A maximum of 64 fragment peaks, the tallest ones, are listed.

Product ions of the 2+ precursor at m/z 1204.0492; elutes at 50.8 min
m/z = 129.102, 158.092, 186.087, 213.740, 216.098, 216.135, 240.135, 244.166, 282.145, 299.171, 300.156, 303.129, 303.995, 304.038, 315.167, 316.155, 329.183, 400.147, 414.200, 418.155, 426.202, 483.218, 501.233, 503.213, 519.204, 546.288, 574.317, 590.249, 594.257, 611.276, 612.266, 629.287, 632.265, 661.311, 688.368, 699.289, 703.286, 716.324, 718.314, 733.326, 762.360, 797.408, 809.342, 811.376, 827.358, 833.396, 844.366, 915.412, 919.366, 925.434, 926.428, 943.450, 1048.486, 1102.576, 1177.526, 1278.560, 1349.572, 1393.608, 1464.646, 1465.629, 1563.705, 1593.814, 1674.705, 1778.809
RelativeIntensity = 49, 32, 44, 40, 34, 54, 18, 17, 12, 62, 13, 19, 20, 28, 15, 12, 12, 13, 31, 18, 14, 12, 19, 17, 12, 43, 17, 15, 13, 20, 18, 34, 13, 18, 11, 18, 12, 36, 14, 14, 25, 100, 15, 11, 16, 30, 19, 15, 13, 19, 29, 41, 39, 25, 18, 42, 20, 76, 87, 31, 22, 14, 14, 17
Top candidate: NALDSQSQVAN[+0.9840]TESQATDSQSKP
Reliability: 0.98
Other contenders: none in contention
Modifications: deamidation on N11 | Precursor error: +2.3 ppm | Precursor neutral mass: 2406.084 Da
Matched peaks: 244.17 [y2+], 546.29 [y5+], 661.31 [y6+], 762.36 [y7+], 833.40 [y8+], 1048.49 [y10+], 1177.53 [y11+], 1278.56 [y12+], 1393.61 [y13+], 1464.65 [y14+], 1563.71 [y15+], 1778.81 [y17+], 186.09 [b2+], 299.17 [b3+], 414.20 [b4+], 501.23 [b5+], 629.29 [b6+], 716.32 [b7+], 844.37 [b8+], 943.45 [b9+], 282.15 [b3-NH3+], 483.22 [b5-H2O+], 611.28 [b6-H2O+], 612.27 [b6-NH3+], 699.29 [b7-NH3+], 827.36 [b8-NH3+], 925.43 [b9-H2O+], 926.43 [b9-NH3+], 158.09 [a2+], 216.10 [internal SQ], 216.14 [internal SK], 300.16 [internal ALD], 303.13 [internal SQS], 315.17 [internal SQV], 418.16 [internal DSQS]

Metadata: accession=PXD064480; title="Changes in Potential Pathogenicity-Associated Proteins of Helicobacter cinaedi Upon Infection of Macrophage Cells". The sample was taken from Helicobacter cinaedi CCUG 18818 = ATCC BAA-847. Recorded for this sample: strain: ATCC BAA-847. Peptides were produced with trypsin as the protease. The mass spectrometer used for acquisition was Q Exactive HF.